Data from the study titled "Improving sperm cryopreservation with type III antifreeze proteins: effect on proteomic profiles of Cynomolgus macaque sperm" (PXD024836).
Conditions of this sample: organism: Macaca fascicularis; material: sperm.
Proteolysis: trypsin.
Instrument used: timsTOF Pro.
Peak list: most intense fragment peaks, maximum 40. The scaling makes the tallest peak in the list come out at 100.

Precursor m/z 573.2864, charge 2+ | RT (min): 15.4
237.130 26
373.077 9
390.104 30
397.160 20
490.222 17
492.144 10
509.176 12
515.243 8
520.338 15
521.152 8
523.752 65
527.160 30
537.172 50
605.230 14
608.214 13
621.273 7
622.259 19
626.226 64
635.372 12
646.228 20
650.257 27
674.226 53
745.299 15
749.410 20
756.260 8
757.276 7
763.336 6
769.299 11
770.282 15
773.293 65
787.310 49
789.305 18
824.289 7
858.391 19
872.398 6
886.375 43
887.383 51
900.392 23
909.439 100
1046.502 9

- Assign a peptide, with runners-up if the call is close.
  * VHC(+57.02)NDFLIK (confidence 99%)

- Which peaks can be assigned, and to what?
  b2 = 237.130; C(+57.02)ND internal = 390.104; b3 = 397.160; NDFL internal = 490.222; y8-NH3^2+ = 515.243; y4 = 520.338; y8^2+ = 523.752; HC(+57.02)ND internal = 527.160; C(+57.02)NDF internal = 537.172; b5-H2O = 608.214; b5 = 626.226; y5 = 635.372; a6 = 745.299; y6 = 749.410; b6 = 773.293; b7 = 886.375; y7 = 909.439; y8 = 1046.502

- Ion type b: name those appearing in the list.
  b2, b3, b5, b6 and b7.

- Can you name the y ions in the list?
  y4, y5, y6, y7 and y8.

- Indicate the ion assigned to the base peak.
  The peak at m/z 909.439 belongs to y7, i.e. the last 7 residues (CNDFLIK), charge 1+.